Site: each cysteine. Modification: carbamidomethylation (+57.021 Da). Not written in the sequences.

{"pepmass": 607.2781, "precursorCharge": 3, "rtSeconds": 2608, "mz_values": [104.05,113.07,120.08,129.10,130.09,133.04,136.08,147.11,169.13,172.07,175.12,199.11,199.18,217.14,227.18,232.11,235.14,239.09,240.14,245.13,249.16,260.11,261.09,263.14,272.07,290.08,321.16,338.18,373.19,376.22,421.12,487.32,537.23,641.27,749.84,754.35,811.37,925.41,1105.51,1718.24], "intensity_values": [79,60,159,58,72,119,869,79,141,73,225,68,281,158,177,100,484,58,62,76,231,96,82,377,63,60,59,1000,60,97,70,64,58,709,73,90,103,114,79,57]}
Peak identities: 175.12 y1+ +R, 338.18 y2+ +Y, 641.27 y5+ +GMD, 754.35 y6+ +I, 811.37 y7+ +G, 925.41 y8+ +N, 263.14 b2+ +VY, 376.22 b3+ +L, 321.16 y2-NH3+, 245.13 b2-H2O+, 235.14 a2+, 172.07 internal NG, 232.11 internal CV-CO, 260.11 internal CV, 261.09 internal ME, 272.07 internal EC-H2O, 290.08 internal EC, 421.12 internal MEC, 104.05 imm. M, 133.04 imm. C(cam), 136.08 imm. Y
Possible peptides: {"VYLMECVNGIGMDYR": "99%"}
Modifications: only the fixed ones
Calculated mass: 1818.8103 Da
Explained intensity: 71%
Bonds covered: 8 of 14
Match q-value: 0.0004

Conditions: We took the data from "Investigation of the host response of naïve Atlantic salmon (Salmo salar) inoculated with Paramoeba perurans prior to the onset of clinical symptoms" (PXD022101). Source organism: Salmo salar. Serum diluted in Tris/SDS buffer, reduced with DTT, FASP clean-up, iodoacetamide alkylation, trypsin digestion, C18 StageTip desalting; 60 min C18 nanoLC gradient, Q Exactive data-dependent top-12 HCD, label-free. Conditions of this sample: material: blood serum. The peptides come from proteins digested with trypsin. Precursors were fragmented using HCD; instrument: Q Exactive.